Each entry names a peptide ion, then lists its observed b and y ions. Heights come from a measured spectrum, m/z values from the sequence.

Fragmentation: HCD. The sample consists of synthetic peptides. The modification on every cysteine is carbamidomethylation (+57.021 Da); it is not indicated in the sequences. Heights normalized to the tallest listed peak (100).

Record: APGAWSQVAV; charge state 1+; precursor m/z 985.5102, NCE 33
169.097 [11] (b2+)
189.123 [3] (y2+)
226.119 [100] (b3+)
288.192 [3] (y3+)
297.156 [72] (b4+)
416.250 [3] (y4+)
483.235 [81] (b5+)
570.267 [27] (b6+)
689.362 [3] (y6+)
698.326 [58] (b7+)
797.394 [48] (b8+)
868.431 [12] (b9+)
914.473 [8] (y9+)

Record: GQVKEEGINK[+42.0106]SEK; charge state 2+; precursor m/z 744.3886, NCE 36
147.113 [10] (y1+)
186.087 [100] (b2+)
276.155 [7] (y2+)
285.156 [24] (b3+)
363.187 [19] (y3+)
533.293 [13] (y4+)
542.293 [8] (b5+)
602.314 [22] (y10++)
647.336 [24] (y5+)
651.849 [2] (y11++)
671.336 [7] (b6+)
760.420 [2] (y6+)
817.441 [26] (y7+)
841.441 [7] (b8+)
946.484 [24] (y8+)
1075.527 [43] (y9+)
1203.622 [24] (y10+)
1302.690 [7] (y11+)

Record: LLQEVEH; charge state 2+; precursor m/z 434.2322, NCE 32
156.077 [100] (y1+)
227.175 [18] (b2+)
285.119 [39] (y2+)
321.148 [3] (y5++)
384.188 [29] (y3+)
513.230 [24] (y4+)
641.289 [30] (y5+)
754.373 [20] (y6+)

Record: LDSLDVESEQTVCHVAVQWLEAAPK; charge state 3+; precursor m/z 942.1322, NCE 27
147.113 [1] (y1+)
229.118 [16] (b2+)
244.166 [14] (y2+)
315.203 [3] (y3+)
316.150 [24] (b3+)
386.240 [5] (y4+)
429.234 [2] (b4+)
515.282 [2] (y5+)
544.261 [14] (b5+)
628.366 [3] (y6+)
643.330 [6] (b6+)
674.872 [2] (y12++)
754.888 [4] (y13++)
772.372 [3] (b7+)
804.422 [5] (y14++)
814.446 [4] (y7+)
854.946 [5] (y15++)
892.412 [2] (b16++)
918.975 [6] (y16++)
942.504 [100] (y8+)
983.496 [7] (y17++)
1027.012 [33] (y18++)
1041.573 [4] (y9+)
1091.533 [54] (y19++)
1112.610 [9] (y10+)
1141.068 [26] (y20++)
1198.581 [41] (y21++)
1220.078 [2] (b21++)
1255.123 [7] (y22++)
1291.116 [2] (b23++)
1298.639 [13] (y23++)
1348.737 [3] (y12+)
1356.153 [7] (y24++)
1508.768 [5] (y13+)
1607.836 [3] (y14+)

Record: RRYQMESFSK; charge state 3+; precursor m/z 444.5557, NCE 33
147.113 [48] (y1+)
157.108 [1] (b2++)
234.145 [24] (y2+)
302.669 [4] (b4++)
313.210 [1] (b2+)
368.190 [6] (b5++)
381.213 [4] (y3+)
432.711 [63] (b6++)
468.245 [6] (y4+)
476.227 [100] (b7++)
549.761 [43] (b8++)
593.277 [29] (b9++)
597.288 [4] (y5+)
728.328 [1] (y6+)
864.414 [4] (b6+)
951.447 [5] (b7+)

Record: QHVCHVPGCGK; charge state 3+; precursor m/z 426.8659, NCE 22
259.623 [17] (y5++)
331.645 [9] (b5++)
364.165 [2] (y3+)
381.179 [11] (b6++)
421.186 [100] (y4+)
457.702 [4] (y8++)
507.236 [6] (y9++)
518.239 [79] (y5+)
575.766 [3] (y10++)
617.308 [3] (y6+)
662.283 [11] (b5+)